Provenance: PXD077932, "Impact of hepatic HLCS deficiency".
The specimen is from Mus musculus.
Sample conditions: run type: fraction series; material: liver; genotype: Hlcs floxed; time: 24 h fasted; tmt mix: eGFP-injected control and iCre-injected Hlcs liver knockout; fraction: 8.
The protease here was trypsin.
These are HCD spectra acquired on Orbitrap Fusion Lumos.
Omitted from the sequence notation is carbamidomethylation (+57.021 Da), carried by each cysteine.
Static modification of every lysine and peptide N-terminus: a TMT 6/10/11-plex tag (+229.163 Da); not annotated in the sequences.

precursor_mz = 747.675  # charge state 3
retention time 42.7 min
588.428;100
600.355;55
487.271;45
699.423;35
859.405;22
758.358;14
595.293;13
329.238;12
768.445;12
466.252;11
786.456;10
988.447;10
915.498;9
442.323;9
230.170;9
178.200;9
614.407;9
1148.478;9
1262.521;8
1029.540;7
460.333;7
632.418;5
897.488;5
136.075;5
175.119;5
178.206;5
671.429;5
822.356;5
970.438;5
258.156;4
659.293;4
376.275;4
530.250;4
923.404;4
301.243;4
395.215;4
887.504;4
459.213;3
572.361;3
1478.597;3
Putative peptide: AADLVSENCETYEAHM[Oxidation]R - 0.99
Share of listed intensity explained: 66%
Bond coverage: 12 of 16
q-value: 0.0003
Precursor neutral mass: 2240.003 Da
Order not fixed by the main ion series: A1-D3, C9-E10, H15-M16
Labelled peaks:
588.428;100 = ?
600.355;55 = b4
487.271;45 = b3
699.423;35 = b5
859.405;22 = y7-CH4SO
758.358;14 = y6-CH4SO
595.293;13 = y5-CH4SO
329.238;12 = ?
768.445;12 = b6-H2O
466.252;11 = y4-CH4SO
786.456;10 = b6
988.447;10 = y8-CH4SO
915.498;9 = b7
442.323;9 = ?
230.170;9 = whole tag
178.200;9 = ?
614.407;9 = ?
1148.478;9 = y9-CH4SO
1262.521;8 = y10-CH4SO
1029.540;7 = b8
460.333;7 = ?
632.418;5 = ?
897.488;5 = b7-H2O
136.075;5 = Imm-Y
175.119;5 = y1
178.206;5 = ?
671.429;5 = a5
822.356;5 = y6
970.438;5 = ?
258.156;4 = y2-CH4SO
659.293;4 = y5
376.275;4 = ?
530.250;4 = y4
923.404;4 = y7
301.243;4 = ?
395.215;4 = y3-CH4SO
887.504;4 = a7
459.213;3 = y3
572.361;3 = a4
1478.597;3 = y12-CH4SO